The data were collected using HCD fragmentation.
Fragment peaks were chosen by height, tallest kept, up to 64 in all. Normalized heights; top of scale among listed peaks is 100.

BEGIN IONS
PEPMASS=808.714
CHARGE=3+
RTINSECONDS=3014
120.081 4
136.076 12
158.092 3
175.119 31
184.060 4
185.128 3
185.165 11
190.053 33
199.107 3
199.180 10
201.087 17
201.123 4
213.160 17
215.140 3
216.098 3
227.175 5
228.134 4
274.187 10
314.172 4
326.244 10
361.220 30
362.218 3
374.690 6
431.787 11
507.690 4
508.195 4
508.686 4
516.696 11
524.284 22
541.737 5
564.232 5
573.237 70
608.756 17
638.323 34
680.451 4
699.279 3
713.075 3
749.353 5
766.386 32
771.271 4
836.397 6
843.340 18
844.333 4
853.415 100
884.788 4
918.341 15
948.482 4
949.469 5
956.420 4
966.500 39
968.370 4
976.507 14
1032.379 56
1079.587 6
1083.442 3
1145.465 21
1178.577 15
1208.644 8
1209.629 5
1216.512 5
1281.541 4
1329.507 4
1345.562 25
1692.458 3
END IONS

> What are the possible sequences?
[+42.0106]-M[+15.9949]GSGDHQFNLAEILSQNYSVR
ID confidence: 99%

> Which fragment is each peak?
853.415 -> y7 | 573.237 -> b10²⁺ | 1032.379 -> b9 | 966.500 -> y8 | 638.323 -> y5 | 190.053 -> b1 | 766.386 -> y6 | 175.119 -> y1 | 361.220 -> y3 | 1345.562 -> b12 | 524.284 -> y4 | 1145.465 -> b10 | 201.087 -> AE internal | 608.756 -> b11²⁺ | 918.341 -> b8 | 136.076 -> immonium Y | 516.696 -> b9²⁺ | 199.180 -> IL-CO internal | 274.187 -> y2 | 1079.587 -> y9 | 836.397 -> y7-NH3 | 374.690 -> y6-H2O²⁺ | 749.353 -> y6-NH3 | 564.232 -> b10-H2O²⁺ | 227.175 -> IL internal | 1216.512 -> b11 | 949.469 -> y8-NH3 | 771.271 -> b7 | 1281.541 -> b12-CH4SO | 120.081 -> immonium F | 508.195 -> b9-H2O²⁺ isotope | 201.123 -> LS internal | 228.134 -> NL internal | 507.690 -> b9-H2O²⁺ | 948.482 -> y8-H2O | 314.172 -> LAE internal | 216.098 -> SQ internal | 158.092 -> y1-NH3 | 185.128 -> LA internal

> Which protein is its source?
Mesoderm induction early response protein 2 (MIER2, Q8N344), residues 37 to 57.